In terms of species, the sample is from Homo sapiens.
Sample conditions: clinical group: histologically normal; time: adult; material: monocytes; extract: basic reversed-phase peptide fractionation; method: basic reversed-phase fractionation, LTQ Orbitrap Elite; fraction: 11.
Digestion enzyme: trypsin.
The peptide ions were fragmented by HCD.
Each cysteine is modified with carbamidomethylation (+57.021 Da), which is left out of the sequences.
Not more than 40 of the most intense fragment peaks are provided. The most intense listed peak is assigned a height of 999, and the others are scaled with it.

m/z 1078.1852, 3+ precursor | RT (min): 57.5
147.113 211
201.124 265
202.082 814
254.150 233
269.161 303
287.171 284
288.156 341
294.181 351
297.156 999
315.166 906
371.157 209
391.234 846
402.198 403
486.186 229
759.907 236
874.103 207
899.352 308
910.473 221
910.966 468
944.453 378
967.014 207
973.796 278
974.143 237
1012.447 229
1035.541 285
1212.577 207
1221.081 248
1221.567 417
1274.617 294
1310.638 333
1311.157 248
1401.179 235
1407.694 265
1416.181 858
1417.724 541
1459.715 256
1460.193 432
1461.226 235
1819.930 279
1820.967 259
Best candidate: (carb)-ASLSPDASDFEHITAETPSRPLSSTSNPFK (90%)
Modifications: carbamylation on the N-terminus | Monoisotopic mass: 3231.5320 Da | Error: +0.5 ppm | Explained intensity: 65% | Bonds covered: 12 of 29 | Protein match: Cytospin-B (SPECC1, Q5M775)
Peak annotations:
147.113 211 y1
201.124 265 internal SL
202.082 814 b2
254.150 233 none
269.161 303 none
287.171 284 a3
288.156 341 internal SLS
294.181 351 y2
297.156 999 b3-H2O
315.166 906 b3
371.157 209 internal SPDA
391.234 846 y3
402.198 403 b4
486.186 229 internal PDASD
759.907 236 y14++
874.103 207 none
899.352 308 none
910.473 221 y17++
910.966 468 y17++ 13C
944.453 378 none
967.014 207 y18++
973.796 278 none
974.143 237 none
1012.447 229 none
1035.541 285 y19++
1212.577 207 none
1221.081 248 none
1221.567 417 none
1274.617 294 y23++
1310.638 333 none
1311.157 248 none
1401.179 235 none
1407.694 265 none
1416.181 858 y26++
1417.724 541 y13
1459.715 256 y27++
1460.193 432 none
1461.226 235 none
1819.930 279 y17
1820.967 259 none